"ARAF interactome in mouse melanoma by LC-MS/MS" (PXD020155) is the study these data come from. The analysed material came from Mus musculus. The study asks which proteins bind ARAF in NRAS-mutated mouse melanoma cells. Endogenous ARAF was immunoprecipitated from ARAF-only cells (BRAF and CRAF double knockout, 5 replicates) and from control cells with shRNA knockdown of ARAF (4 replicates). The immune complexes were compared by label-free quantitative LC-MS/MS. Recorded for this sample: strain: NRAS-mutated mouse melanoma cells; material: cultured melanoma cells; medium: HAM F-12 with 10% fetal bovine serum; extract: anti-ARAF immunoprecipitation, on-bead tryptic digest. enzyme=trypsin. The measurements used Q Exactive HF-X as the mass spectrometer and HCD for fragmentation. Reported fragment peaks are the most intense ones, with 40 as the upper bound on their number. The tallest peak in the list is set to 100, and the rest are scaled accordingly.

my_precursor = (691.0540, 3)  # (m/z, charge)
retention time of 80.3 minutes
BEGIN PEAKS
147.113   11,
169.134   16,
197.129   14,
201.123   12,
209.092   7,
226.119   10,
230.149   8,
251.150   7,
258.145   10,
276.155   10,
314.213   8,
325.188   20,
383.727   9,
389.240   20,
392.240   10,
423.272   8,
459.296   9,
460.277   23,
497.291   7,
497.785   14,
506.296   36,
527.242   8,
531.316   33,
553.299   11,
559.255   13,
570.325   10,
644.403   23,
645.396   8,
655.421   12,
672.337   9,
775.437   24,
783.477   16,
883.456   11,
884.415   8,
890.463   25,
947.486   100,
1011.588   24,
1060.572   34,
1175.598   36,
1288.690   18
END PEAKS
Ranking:
  KTKTPVQLDLGDMLAALEK	99%
Modifications: none | Calculated mass: 2070.1395 Da | Error: +0.3 ppm | Intensity explained: 83% | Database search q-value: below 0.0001 | Organism: Mus musculus | Neutral mass: 2070.140 Da | Stretches of unproven order: K1-T2, K3-T4, P5-V6
Marked peaks:
y1 147.11
internal PV-CO 169.13
internal PV 197.13
b2 230.15
y2-H2O 258.15
y2 276.16
internal PVQ 325.19
b7-NH3 2+ 383.73
y3 389.24
b7 2+ 392.24
b4 459.30
y4 460.28
b9-H2O 2+ 497.29
b9-NH3 2+ 497.79
b9 2+ 506.30
y5 531.32
internal PVQLD 553.30
y6 644.40
b6 655.42
y7 775.44
b7 783.48
y8 890.46
y9 947.49
b9 1011.59
y10 1060.57
y11 1175.60
y12 1288.69